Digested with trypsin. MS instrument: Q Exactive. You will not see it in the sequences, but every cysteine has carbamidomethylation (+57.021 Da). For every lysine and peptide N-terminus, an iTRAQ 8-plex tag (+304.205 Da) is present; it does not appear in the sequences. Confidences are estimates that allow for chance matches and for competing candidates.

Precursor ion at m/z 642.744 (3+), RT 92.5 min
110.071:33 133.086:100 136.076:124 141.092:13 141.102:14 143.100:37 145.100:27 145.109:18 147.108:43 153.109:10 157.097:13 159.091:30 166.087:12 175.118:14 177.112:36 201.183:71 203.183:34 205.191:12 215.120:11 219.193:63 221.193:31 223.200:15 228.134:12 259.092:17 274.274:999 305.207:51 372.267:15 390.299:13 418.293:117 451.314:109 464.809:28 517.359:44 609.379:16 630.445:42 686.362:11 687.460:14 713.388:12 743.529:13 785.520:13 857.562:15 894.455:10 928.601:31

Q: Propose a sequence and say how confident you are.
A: LVLLNAIYLSAK - 99%

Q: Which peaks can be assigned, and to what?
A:
immonium Y 136.076
whole tag 305.207
a1 390.299
b1 418.293
y1 451.314
b2 517.359
y3 609.379
b3 630.445
b4 743.529
b5 857.562
b6 928.601